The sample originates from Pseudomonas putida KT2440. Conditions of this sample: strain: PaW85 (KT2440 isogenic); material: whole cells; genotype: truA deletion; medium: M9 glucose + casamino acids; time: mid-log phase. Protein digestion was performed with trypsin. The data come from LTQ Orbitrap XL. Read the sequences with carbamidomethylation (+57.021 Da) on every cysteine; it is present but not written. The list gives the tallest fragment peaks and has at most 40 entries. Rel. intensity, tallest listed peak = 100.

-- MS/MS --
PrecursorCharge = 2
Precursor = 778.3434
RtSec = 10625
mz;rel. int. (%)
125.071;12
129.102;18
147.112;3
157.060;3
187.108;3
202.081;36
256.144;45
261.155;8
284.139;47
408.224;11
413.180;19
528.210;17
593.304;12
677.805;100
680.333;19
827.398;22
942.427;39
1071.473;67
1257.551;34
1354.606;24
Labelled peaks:
129.10,y1-H2O
147.11,y1
202.08,b2
256.14,PW-CO internal
261.16,y2
284.14,PW internal
408.22,y3
413.18,PWE internal
528.21,PWED internal
593.30,y5
677.81,y11++
680.33,y6
827.40,y7
942.43,y8
1071.47,y9
1257.55,y10
1354.61,y11
Best match: SNPWEDFSGQFNK - 0.99
Mods: none; Chemical formula: C70H94N18O23; Monoisotopic mass: 1554.6739 Da; Error: -1.1 ppm; Backbone bonds with an ion: 10 of 12; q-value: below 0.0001; Taxon: Pseudomonas putida